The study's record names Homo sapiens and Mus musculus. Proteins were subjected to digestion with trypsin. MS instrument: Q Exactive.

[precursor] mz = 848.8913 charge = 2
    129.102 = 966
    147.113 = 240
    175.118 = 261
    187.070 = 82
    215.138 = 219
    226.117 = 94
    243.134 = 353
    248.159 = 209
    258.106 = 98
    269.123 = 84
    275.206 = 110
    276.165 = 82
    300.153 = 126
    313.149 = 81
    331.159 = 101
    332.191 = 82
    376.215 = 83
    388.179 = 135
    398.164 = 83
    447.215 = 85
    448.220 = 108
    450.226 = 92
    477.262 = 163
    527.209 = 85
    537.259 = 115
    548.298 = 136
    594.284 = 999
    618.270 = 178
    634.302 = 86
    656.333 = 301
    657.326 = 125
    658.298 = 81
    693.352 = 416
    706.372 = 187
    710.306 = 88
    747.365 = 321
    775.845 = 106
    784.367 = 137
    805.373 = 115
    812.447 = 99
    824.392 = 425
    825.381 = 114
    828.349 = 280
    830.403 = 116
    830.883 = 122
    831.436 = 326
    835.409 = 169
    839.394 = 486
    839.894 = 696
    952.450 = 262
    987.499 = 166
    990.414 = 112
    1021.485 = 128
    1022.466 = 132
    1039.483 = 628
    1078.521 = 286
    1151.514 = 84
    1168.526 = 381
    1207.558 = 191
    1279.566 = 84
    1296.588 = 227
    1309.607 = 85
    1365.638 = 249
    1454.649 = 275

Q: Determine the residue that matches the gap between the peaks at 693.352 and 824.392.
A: The separation is 131.040, consistent with methionine (M) at residue mass 131.040.

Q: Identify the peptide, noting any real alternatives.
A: IEGTQESQMVGSSSTR (high)

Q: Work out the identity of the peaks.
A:
175.118,y1
187.070,EG internal
215.138,a2
243.134,b2
258.106,QE internal
276.165,y2
300.153,b3
450.226,y4
537.259,y5
594.284,y6
658.298,b6
693.352,y7
824.392,y8
839.894,p-H2O^2
952.450,y9
1021.485,y10-H2O
1022.466,y10-NH3
1039.483,y10
1168.526,y11
1279.566,y12-NH3
1296.588,y12
1454.649,y14
Likely co-fragmented peptide: SDKGTEGWESAATQTK, 2+, precursor 848.39. Ions: y1 147.113, y2 248.159, b3 331.159, y3 376.215, b4 388.179, y4 477.262, b6 618.270, y7 706.372, y8 835.409, b9 990.414, y10 1078.521, y11 1207.558